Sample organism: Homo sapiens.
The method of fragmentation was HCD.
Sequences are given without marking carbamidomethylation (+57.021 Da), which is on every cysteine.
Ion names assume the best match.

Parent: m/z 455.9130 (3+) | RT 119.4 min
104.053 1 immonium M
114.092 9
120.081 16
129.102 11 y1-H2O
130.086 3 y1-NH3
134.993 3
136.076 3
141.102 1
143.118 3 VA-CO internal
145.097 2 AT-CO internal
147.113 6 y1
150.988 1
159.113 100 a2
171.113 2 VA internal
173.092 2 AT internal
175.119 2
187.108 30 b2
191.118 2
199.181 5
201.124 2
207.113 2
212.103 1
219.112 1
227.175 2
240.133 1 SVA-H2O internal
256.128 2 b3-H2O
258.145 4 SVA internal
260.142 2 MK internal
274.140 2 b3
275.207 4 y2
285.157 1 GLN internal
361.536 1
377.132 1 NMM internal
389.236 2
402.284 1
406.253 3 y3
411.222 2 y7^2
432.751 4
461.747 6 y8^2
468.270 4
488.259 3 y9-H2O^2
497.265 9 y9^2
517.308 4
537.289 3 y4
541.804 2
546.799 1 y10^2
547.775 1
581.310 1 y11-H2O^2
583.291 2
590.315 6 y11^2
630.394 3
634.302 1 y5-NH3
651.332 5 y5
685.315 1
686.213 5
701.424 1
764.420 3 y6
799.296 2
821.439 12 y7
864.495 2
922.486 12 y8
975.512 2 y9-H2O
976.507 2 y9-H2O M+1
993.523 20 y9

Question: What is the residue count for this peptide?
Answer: It contains 13 residues.

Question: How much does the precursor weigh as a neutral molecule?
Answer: Taking the proton mass 1.00728 off the m/z and then multiplying by 3 gives 1364.717 Da.

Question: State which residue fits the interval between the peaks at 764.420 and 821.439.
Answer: The gap comes to 57.019. The residue that fits is glycine (G), residue mass 57.021.

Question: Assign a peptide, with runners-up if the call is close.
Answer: {"SVSVATGLNMMKK": "99%"}

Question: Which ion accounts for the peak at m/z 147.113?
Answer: The peak at m/z 147.113 is y1: the last residue (K), charge 1+.